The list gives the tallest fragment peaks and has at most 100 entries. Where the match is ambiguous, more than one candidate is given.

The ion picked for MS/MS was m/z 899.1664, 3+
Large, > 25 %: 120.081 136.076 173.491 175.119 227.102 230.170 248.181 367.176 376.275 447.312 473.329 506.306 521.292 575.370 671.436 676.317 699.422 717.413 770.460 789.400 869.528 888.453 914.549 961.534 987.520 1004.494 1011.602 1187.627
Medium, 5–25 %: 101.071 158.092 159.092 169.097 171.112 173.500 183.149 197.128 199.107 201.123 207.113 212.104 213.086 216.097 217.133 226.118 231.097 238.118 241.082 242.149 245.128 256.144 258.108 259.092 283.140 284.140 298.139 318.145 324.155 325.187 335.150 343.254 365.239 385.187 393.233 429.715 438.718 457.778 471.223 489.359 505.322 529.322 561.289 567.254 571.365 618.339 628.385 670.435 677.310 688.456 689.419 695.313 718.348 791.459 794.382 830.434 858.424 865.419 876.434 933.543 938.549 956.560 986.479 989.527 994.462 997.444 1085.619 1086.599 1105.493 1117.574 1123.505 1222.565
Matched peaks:
1011.602	y7
230.170	intact tag
717.413	b4
376.275	y1
506.306	y7++
120.081	imm(F)
961.534	b6
521.292	b2
367.176	internal PWT-H2O
1187.627	b8
914.549	y6
575.370	y3
136.076	imm(Y)
447.312	y2
933.543	a6
689.419	a4
385.187	internal PWT
688.456	y4
324.155	internal PEP
101.071	imm(Q)
471.223	internal PFPE
393.233	b1
457.778	y6++
365.239	a1
325.187	internal QPV
159.092	imm(W)
618.339	b3
Interpretation: (tmt)-YQPVPFPEPWTLPPEIQAK(tmt) (confidence 0.99)
PTMs: a TMT 6/10/11-plex tag on the N-terminus and a TMT 6/10/11-plex tag on K19
Calculated monoisotopic mass: 2694.4827 Da
Error: -2.0 ppm
Share of listed intensity explained: 39%
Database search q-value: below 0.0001

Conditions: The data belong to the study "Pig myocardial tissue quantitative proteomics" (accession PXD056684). The sample was obtained from Sus scrofa domesticus. Sample details: strain: Large White; material: myocardial tissue. For digestion, trypsin was used. Instrument used: Orbitrap Fusion. Fragmentation used: HCD.